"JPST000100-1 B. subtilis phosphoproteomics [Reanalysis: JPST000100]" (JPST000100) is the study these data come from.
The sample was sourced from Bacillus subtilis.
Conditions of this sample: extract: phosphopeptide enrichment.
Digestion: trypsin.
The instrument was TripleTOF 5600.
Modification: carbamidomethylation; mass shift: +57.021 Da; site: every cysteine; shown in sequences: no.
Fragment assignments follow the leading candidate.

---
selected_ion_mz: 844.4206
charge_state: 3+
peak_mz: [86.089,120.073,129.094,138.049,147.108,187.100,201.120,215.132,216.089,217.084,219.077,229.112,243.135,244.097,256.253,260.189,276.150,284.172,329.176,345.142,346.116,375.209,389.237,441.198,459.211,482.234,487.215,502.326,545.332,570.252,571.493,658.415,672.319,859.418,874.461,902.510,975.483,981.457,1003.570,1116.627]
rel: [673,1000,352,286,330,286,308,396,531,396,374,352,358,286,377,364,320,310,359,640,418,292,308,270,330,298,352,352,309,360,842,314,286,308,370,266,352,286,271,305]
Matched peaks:
276.150,y2
389.237,y3
502.326,y4
874.461,y7
975.483,y8
Leading candidate: DSFGM[Oxidation]VTNLFTDVITNEELLEK (possible, 60%)
Precursor neutral mass: 2530.240 Da